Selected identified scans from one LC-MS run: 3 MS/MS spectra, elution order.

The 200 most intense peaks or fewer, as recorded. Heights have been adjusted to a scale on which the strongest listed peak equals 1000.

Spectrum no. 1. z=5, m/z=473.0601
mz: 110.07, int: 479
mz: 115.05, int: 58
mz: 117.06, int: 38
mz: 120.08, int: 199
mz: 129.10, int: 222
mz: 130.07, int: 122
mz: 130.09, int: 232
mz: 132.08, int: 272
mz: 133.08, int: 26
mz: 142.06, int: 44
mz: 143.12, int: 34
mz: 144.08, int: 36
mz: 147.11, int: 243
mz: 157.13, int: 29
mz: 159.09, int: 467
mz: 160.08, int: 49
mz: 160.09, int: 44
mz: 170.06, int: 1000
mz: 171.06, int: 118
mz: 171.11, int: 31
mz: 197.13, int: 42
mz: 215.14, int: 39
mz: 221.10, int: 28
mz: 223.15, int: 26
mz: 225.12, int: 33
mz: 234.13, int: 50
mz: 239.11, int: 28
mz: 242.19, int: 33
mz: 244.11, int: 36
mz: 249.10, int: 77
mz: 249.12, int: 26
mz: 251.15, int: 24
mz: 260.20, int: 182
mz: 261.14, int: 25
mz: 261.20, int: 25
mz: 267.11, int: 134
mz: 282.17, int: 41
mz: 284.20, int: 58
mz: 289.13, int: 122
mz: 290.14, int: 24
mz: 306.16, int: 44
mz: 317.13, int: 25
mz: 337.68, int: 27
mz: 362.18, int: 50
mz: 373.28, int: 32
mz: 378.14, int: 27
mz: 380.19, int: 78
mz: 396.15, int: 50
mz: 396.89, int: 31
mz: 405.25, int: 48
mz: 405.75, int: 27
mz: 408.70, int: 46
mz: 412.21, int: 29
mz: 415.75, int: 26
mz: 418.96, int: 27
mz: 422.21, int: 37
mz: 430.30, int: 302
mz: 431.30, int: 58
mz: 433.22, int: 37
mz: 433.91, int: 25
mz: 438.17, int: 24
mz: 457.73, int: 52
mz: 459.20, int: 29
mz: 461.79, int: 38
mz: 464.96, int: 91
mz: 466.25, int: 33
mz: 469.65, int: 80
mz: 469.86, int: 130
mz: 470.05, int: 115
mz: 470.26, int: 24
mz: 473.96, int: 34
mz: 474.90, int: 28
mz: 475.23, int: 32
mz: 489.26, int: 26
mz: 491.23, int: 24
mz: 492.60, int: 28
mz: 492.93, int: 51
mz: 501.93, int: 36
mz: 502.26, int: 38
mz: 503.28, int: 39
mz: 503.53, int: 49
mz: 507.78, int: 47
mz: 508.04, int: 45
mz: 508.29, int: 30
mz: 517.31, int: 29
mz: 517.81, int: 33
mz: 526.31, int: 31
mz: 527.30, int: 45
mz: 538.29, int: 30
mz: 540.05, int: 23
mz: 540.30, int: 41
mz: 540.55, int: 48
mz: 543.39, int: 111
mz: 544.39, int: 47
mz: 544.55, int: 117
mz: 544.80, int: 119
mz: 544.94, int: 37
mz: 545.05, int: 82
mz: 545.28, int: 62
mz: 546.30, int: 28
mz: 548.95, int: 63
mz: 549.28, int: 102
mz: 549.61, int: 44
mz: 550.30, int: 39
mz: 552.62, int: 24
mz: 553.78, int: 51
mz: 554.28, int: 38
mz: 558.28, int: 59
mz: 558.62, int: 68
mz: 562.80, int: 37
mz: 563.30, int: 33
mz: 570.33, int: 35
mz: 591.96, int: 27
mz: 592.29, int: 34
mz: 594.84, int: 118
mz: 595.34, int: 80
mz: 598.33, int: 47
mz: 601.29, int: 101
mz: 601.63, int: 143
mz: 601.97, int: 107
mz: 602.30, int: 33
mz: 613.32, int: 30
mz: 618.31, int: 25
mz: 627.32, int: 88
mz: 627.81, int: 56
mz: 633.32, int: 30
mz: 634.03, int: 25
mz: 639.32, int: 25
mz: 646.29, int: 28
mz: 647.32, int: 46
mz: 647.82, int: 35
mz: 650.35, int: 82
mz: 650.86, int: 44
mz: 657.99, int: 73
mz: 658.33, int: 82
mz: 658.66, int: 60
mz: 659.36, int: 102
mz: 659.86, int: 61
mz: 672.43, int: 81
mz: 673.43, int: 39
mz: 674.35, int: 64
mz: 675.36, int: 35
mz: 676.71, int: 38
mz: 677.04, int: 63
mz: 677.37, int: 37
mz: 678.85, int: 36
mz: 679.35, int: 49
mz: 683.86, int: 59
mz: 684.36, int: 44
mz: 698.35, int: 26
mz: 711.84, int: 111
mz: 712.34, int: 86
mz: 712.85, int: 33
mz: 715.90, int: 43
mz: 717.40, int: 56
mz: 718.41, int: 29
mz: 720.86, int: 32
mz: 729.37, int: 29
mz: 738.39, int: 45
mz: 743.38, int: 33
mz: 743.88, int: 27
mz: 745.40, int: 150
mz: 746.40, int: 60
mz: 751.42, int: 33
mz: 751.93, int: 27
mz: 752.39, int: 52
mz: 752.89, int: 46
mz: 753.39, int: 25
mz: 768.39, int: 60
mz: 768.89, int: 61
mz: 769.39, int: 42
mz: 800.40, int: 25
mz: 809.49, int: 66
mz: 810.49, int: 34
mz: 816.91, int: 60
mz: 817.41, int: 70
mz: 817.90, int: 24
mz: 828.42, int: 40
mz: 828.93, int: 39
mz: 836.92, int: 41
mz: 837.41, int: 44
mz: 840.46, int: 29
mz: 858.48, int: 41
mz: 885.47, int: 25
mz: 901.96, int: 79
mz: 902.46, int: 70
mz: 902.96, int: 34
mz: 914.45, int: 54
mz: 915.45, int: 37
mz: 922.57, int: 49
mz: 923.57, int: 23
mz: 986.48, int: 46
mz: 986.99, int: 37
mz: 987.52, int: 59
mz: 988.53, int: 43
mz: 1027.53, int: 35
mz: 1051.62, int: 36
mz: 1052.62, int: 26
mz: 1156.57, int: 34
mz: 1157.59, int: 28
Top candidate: WFERLQAIEHELHELGLLK, probability 99%
Mods: none
Precursor neutral mass: 2360.264 Da
Fragment matches:
- imm(H), 110.07
- imm(F), 120.08
- y1-18, 129.10
- y1-17, 130.09
- y1, 147.11
- imm(W), 159.09
- imm(W) 13C, 160.09
- y2-18, 242.19
- y2, 260.20
- y2 13C, 261.20
- int. LGL, 284.20
- a2, 306.16
- int. IEH-18, 362.18
- y3, 373.28
- int. EHE-18, 378.14
- int. IEH, 380.19
- int. EHE, 396.15
- y10^3, 396.89
- y7^2, 405.25
- y7^2 13C, 405.75
- b6-17^2, 422.21
- y4, 430.30
- y4 13C, 431.30
- int. FER, 433.22
- b7-17^2, 457.73
- y8^2, 461.79
- b7^2, 466.25
- parent-17^5, 469.65
- parent-17^5 13C, 469.86
- parent-17^5 13C2, 470.05
- parent-17^5 13C3, 470.26
- y9-18^2, 517.31
- y9^2, 526.31
- int. ERLQ, 527.30
- y5, 543.39
- y5 13C, 544.39
- int. FERL, 546.30
- y10^2, 594.84
- y10^2 13C, 595.34
- b4-18, 601.29
- b4-18 13C, 602.30
- b10-17^2, 647.32
- b10-17^2 13C, 647.82
- y11-18^2, 650.35
- y11-18^2 13C, 650.86
- y11^2, 659.36
- y11^2 13C, 659.86
- y6, 672.43
- y6 13C, 673.43
- y17^3, 676.71
- y17^3 13C, 677.04
- b11-17^2, 711.84
- b11-17^2 13C, 712.34
- b11-17^2 13C2, 712.85
- y12^2, 715.90
- y13^2, 751.42
- y13^2 13C, 751.93
- b12-17^2, 768.39
- b12-17^2 13C, 768.89
- b12-17^2 13C2, 769.39
- y7, 809.49
- y7 13C, 810.49
- b13-17^2, 836.92
- b7-17, 914.45
- b7-17 13C, 915.45
- y8, 922.57
- y8 13C, 923.57
- b16-17^2, 986.48
- b16-17^2 13C, 986.99
- b8-17, 1027.53
- y9, 1051.62
- y9 13C, 1052.62
- b9-17, 1156.57
- b9-17 13C, 1157.59

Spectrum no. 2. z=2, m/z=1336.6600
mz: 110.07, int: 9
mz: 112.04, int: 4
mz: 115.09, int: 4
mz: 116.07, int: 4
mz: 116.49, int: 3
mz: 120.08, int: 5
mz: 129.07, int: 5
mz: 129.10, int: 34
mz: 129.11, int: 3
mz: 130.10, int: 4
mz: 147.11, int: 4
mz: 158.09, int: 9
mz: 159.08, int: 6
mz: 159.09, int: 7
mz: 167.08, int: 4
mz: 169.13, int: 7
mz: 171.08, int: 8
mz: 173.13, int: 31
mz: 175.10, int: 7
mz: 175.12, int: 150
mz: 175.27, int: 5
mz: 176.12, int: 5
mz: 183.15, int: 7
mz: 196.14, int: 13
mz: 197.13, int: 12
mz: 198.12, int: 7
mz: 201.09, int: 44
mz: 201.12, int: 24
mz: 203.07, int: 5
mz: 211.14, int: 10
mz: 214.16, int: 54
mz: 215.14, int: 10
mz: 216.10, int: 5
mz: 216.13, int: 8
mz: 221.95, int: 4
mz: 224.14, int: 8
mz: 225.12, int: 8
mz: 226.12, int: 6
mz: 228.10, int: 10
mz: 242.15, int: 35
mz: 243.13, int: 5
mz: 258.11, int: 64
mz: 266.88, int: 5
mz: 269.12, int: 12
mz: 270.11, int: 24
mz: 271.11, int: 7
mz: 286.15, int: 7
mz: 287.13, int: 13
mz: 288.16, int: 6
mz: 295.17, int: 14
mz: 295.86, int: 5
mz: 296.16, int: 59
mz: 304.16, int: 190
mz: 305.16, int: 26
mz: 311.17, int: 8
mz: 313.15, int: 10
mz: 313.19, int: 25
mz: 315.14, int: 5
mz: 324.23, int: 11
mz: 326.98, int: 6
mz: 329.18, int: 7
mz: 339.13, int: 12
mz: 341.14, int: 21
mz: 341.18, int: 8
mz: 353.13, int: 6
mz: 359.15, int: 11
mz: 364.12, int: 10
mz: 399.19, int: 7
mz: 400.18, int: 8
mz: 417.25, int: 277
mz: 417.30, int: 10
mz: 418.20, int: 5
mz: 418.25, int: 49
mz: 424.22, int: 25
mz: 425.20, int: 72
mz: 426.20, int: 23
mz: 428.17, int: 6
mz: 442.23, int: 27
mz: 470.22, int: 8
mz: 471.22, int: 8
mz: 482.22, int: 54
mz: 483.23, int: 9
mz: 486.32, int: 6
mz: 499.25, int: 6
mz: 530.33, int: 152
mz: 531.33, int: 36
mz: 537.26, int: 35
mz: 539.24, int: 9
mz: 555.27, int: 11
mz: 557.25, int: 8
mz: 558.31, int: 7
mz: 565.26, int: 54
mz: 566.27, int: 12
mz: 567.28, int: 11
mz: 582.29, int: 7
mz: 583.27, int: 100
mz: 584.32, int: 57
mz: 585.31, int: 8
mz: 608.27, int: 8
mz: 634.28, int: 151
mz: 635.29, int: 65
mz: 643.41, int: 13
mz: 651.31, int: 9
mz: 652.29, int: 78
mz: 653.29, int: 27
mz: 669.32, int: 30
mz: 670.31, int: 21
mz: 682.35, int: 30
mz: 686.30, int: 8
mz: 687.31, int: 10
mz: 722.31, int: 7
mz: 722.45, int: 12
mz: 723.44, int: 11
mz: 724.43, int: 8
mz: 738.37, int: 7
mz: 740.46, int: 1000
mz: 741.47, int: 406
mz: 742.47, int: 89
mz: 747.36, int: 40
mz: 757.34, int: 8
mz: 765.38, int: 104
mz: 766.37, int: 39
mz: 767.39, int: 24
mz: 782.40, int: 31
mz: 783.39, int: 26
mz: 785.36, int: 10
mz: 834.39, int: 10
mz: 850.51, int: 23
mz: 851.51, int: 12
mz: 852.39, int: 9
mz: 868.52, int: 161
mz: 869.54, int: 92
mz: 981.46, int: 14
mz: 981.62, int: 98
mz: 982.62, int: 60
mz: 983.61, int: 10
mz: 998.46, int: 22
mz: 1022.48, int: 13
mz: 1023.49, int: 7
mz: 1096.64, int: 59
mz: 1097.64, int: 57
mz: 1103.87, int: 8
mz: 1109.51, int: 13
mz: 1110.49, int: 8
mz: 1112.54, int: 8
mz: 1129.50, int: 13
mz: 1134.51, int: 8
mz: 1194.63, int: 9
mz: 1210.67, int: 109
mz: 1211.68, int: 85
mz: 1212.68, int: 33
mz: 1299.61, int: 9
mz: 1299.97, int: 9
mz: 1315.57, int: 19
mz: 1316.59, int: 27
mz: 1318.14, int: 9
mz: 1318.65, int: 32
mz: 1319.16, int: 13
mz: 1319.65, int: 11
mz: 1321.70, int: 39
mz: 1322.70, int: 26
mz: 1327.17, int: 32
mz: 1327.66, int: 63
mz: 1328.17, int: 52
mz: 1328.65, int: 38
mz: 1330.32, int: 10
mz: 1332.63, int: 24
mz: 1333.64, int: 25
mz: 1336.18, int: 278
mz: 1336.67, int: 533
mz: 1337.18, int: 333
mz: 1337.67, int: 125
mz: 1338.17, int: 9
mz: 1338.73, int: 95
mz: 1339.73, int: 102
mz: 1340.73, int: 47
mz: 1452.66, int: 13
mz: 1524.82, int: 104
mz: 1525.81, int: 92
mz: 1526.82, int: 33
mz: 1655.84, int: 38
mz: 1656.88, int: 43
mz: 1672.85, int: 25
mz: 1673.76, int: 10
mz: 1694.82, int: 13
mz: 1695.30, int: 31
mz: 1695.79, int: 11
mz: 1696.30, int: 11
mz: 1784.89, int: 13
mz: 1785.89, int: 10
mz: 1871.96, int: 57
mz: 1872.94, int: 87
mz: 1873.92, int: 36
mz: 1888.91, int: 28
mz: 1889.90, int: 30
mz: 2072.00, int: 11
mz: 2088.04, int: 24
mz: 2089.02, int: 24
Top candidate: QIAEGTSISEMWQNDLQPLLIER via the M+1 peak, probability 90%
Mods: none
Precursor neutral mass: 2671.305 Da (M+1 peak)
Fragment matches:
- y1-17, 158.09
- int. GT, 159.08
- imm(W), 159.09
- int. SI-28, 173.13
- y1, 175.12
- y1 13C, 176.12
- int. PL-28, 183.15
- int. AE, 201.09
- int. SI, 201.12
- int. PL, 211.14
- a2, 214.16
- int. IE-28, 215.14
- b2-18, 224.14
- b2-17, 225.12
- b2, 242.15
- int. IE, 243.13
- int. AEG, 258.11
- y2-18, 286.15
- y2-17, 287.13
- int. SIS, 288.16
- b3-18, 295.17
- b3-17, 296.16
- y2, 304.16
- y2 13C, 305.16
- b3, 313.19
- int. WQ, 315.14
- int. PLL, 324.23
- int. AEGT, 359.15
- y3, 417.25
- y3 13C, 418.25
- b4-18, 424.22
- b4-17, 425.20
- b4, 442.23
- b5-17, 482.22
- b5-17 13C, 483.23
- b5, 499.25
- y4, 530.33
- y4 13C, 531.33
- b6-18, 582.29
- b6-17, 583.27
- y5, 643.41
- b7-18, 669.32
- b7-17, 670.31
- y6-18, 722.45
- y6-17, 723.44
- y6, 740.46
- y6 13C, 741.47
- y6 13C2, 742.47
- b8-18, 782.40
- b8-17, 783.39
- y7-18, 850.51
- y7-18 13C, 851.51
- y7, 868.52
- y9, 1096.64
- y9 13C, 1097.64
- y10, 1210.67
- y10 13C, 1211.68
- y10 13C2, 1212.68
- b12-17, 1316.59
- y11-17, 1321.70
- y11-17 13C, 1322.70
- parent-18^2, 1327.17
- parent-17^2, 1327.66
- parent-17^2 13C, 1328.17
- parent^2, 1336.18
- parent^2 13C, 1336.67
- parent^2 13C2, 1337.18
- parent^2 13C3, 1337.67
- y11, 1338.73
- y11 13C, 1339.73
- y11 13C2, 1340.73
- y12, 1524.82
- y12 13C, 1525.81
- y12 13C2, 1526.82
- y13, 1655.84
- y14, 1784.89
- y14 13C, 1785.89

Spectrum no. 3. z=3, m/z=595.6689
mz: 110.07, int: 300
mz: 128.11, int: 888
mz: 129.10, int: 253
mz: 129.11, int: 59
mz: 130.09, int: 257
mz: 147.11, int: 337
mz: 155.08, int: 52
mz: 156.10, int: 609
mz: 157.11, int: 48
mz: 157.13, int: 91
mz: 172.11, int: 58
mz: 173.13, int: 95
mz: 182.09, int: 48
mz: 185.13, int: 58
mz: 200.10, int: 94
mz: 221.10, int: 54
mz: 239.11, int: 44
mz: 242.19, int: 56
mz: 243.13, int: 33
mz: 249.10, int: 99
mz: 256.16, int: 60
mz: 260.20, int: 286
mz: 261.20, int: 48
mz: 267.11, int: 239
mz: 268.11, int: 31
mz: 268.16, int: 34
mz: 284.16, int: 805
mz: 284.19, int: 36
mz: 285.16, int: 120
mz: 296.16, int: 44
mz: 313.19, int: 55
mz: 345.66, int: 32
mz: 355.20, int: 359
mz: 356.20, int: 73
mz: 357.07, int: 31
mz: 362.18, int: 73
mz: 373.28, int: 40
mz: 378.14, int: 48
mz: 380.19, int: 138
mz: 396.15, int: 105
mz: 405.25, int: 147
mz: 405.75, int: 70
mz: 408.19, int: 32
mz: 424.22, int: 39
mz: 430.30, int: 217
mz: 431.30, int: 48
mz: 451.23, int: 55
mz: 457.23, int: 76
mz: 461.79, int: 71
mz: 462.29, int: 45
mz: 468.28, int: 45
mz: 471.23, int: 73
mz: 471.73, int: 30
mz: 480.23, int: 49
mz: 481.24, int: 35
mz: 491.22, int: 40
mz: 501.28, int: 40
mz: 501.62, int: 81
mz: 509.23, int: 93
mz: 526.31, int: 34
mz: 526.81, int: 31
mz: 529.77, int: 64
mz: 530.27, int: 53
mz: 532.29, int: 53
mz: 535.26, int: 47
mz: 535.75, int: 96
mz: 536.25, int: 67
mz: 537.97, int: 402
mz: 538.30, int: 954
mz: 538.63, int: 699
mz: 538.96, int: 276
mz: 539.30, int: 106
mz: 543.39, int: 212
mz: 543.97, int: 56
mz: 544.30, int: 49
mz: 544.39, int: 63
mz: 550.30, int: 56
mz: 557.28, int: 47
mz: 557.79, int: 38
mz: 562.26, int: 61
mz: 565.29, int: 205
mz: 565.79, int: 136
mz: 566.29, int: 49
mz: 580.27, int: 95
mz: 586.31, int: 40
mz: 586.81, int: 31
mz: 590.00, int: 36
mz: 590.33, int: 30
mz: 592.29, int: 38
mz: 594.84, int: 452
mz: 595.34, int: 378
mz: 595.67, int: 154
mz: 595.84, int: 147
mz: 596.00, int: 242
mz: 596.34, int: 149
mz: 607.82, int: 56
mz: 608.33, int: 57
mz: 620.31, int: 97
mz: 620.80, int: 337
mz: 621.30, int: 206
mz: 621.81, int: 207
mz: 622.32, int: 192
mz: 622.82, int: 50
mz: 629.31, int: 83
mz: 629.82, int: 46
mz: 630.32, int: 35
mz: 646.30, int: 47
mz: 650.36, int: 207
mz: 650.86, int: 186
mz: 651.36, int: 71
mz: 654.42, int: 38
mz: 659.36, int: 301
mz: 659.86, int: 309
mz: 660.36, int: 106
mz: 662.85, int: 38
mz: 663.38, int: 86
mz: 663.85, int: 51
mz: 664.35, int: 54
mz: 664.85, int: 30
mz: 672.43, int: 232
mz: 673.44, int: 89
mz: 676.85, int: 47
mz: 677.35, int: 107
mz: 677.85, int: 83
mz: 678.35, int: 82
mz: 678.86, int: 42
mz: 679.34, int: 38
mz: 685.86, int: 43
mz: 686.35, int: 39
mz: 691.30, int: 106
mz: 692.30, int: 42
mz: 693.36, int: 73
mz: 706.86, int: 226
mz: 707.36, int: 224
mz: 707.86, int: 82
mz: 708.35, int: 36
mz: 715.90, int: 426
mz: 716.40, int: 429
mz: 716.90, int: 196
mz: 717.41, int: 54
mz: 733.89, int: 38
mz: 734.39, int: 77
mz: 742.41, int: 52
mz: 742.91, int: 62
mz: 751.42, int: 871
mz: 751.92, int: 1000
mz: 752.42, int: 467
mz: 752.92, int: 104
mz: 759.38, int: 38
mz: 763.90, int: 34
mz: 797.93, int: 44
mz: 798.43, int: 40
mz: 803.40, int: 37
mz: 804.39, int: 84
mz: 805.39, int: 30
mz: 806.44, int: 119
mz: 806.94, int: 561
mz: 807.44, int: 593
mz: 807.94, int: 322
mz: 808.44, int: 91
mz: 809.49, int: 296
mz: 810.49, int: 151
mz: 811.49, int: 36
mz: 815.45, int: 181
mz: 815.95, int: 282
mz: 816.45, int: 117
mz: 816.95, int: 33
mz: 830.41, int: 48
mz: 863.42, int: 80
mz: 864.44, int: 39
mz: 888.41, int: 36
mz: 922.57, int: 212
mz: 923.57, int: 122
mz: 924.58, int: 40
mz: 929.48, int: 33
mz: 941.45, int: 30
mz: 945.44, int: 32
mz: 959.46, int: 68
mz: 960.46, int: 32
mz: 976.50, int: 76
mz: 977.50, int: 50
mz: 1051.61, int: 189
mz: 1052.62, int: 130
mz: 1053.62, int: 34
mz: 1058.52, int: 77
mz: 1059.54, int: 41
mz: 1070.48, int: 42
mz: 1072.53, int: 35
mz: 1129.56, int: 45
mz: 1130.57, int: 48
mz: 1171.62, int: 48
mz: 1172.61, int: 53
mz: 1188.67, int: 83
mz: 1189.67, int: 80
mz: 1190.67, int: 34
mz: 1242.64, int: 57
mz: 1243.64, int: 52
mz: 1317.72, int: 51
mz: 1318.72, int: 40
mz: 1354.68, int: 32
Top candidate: [+42.0106]-LQAIEHELHELGLLK, probability 99%
Mods: acetylation on the N-terminus
Precursor neutral mass: 1783.985 Da
Fragment matches:
- imm(H), 110.07
- a1, 128.11
- y1-18, 129.10
- a1 13C, 129.11
- y1-17, 130.09
- y1, 147.11
- b1, 156.10
- b1 13C, 157.11
- int. AI-28, 157.13
- int. QA-28, 172.11
- int. AI, 185.13
- int. QA, 200.10
- int. EH-28, 239.11
- y2-18, 242.19
- int. IE, 243.13
- int. EH-18, 249.10
- a2, 256.16
- y2, 260.20
- y2 13C, 261.20
- int. EH, 267.11
- int. EH 13C, 268.11
- b2, 284.16
- int. LGL, 284.19
- b2 13C, 285.16
- int. QAI, 313.19
- b3, 355.20
- b3 13C, 356.20
- int. IEH-18, 362.18
- y3, 373.28
- int. EHE-18, 378.14
- int. IEH, 380.19
- int. EHE, 396.15
- y7^2, 405.25
- y7^2 13C, 405.75
- y4, 430.30
- y4 13C, 431.30
- int. AIEH, 451.23
- y8^2, 461.79
- y8^2 13C, 462.29
- b4, 468.28
- y13^3, 501.28
- int. IEHE, 509.23
- y9^2, 526.31
- y9^2 13C, 526.81
- y5, 543.39
- y14^3, 543.97
- y14^3 13C, 544.30
- y5 13C, 544.39
- b9^2, 557.28
- b9^2 13C, 557.79
- parent-17^3, 590.00
- parent-17^3 13C, 590.33
- parent^3, 595.67
- parent^3 13C, 596.00
- parent^3 13C2, 596.34
- y11-18^2, 650.36
- y11-18^2 13C, 650.86
- y11-18^2 13C2, 651.36
- y6-18, 654.42
- y11^2, 659.36
- y11^2 13C, 659.86
- y11^2 13C2, 660.36
- y6, 672.43
- y6 13C, 673.44
- b12^2, 706.86
- b12^2 13C, 707.36
- b12^2 13C2, 707.86
- y12^2, 715.90
- y12^2 13C, 716.40
- y12^2 13C2, 716.90
- y12^2 13C3, 717.41
- b6, 734.39
- y13-18^2, 742.41
- y13-17^2, 742.91
- y13^2, 751.42
- y13^2 13C, 751.92
- y13^2 13C2, 752.42
- y13^2 13C3, 752.92
- y14-18^2, 806.44
- y14-17^2, 806.94
- y14-17^2 13C, 807.44
- y14-17^2 13C2, 807.94
- y14-17^2 13C3, 808.44
- y7, 809.49
- y7 13C, 810.49
- y7 13C2, 811.49
- y14^2, 815.45
- y14^2 13C, 815.95
- y14^2 13C2, 816.45
- y14^2 13C3, 816.95
- b7, 863.42
- y8, 922.57
- y8 13C, 923.57
- y8 13C2, 924.58
- b8, 976.50
- b8 13C, 977.50
- y9, 1051.61
- y9 13C, 1052.62
- y9 13C2, 1053.62
- y10, 1188.67
- y10 13C, 1189.67
- y10 13C2, 1190.67
- y11, 1317.72
- y11 13C, 1318.72

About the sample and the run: The sample derives from Homo sapiens. Proteolytic enzyme: trypsin. The method of fragmentation was HCD.